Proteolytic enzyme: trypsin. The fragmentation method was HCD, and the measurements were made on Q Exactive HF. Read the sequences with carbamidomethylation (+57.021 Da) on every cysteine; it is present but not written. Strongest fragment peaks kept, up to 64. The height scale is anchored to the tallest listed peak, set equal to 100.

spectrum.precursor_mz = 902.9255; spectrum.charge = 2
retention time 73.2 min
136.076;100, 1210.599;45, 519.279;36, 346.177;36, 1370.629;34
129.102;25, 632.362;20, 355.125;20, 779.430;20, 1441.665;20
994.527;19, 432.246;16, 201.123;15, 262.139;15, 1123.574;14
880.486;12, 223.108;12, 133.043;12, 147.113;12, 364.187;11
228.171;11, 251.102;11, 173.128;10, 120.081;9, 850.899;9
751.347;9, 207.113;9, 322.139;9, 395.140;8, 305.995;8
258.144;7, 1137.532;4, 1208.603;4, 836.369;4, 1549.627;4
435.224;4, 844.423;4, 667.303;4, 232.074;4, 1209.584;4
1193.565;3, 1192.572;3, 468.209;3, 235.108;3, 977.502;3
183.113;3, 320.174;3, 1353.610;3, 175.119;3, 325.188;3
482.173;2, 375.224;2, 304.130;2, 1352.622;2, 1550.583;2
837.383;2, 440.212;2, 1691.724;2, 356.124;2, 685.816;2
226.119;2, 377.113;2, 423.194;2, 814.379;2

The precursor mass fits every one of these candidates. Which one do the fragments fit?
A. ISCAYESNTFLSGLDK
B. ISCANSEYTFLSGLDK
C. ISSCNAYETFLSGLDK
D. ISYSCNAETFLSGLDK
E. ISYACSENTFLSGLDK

Result: E, ISYACSENTFLSGLDK.

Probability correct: 0.99
Interpreted peaks: 147.113 y1 +K, 262.139 y2 +D, 375.224 y3 +L, 432.246 y4 +G, 519.279 y5 +S, 632.362 y6 +L, 779.430 y7 +F, 880.486 y8 +T, 994.527 y9 +N, 1123.574 y10 +E, 1210.599 y11 +S, 1370.629 y12 +C, 685.816 y12++, 1441.665 y13 +A, 201.123 b2 +IS, 364.187 b3 +Y, 435.224 b4 +A, 129.102 y1-H2O, 977.502 y9-NH3, 1192.572 y11-H2O, 1193.565 y11-NH3, 1352.622 y12-H2O, 1353.610 y12-NH3, 837.383 y15-H2O++, 183.113 b2-H2O, 346.177 b3-H2O, 173.128 a2, 207.113 internal YA-CO, 223.108 internal SY-CO, 232.074 internal AC, 235.108 internal YA, 251.102 internal SY, 258.144 internal LSG, 304.130 internal SYA-H2O, 322.139 internal SYA, 377.113 internal CSE, 395.140 internal YAC, 482.173 internal SYAC, 120.081 immonium F, 133.043 immonium C(cam), 136.076 immonium Y